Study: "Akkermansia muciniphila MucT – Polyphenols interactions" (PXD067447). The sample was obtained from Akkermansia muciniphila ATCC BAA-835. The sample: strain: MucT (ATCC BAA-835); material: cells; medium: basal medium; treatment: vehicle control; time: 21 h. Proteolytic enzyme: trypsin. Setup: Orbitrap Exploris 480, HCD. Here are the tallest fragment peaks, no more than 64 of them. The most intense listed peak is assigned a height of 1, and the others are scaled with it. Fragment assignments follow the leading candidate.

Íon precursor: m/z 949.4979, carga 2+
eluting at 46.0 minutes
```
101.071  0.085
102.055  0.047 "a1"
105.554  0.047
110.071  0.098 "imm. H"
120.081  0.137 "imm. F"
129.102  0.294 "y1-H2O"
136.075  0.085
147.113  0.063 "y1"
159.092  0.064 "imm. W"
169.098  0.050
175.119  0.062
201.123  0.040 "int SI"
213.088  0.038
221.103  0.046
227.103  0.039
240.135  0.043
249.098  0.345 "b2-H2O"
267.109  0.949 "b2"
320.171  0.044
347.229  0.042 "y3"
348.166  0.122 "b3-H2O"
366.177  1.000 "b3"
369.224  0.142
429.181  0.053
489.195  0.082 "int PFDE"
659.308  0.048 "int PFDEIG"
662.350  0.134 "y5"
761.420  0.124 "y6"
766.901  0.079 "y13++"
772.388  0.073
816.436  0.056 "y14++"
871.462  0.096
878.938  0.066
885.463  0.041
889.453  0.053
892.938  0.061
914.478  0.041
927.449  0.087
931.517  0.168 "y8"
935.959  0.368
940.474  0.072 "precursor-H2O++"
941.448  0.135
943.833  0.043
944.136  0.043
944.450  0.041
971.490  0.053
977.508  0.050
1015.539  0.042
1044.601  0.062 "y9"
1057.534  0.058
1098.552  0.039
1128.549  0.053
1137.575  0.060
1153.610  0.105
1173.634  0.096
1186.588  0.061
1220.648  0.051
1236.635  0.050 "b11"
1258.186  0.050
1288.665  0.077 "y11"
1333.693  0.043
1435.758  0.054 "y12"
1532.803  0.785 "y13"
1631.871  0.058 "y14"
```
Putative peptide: EHVPFDEIGIVWESIK
Confidence in the match: 0.90
Modified residues: none
Calculated monoisotopic mass: 1896.9622 Da
Mass error: +10.0 ppm
Backbone bonds with an ion: 10 of 15
Taxon: Akkermansia muciniphila
Order not shown by the fragments: E1-H2, D6-E7, G9-I10, W12-E13, S14-I15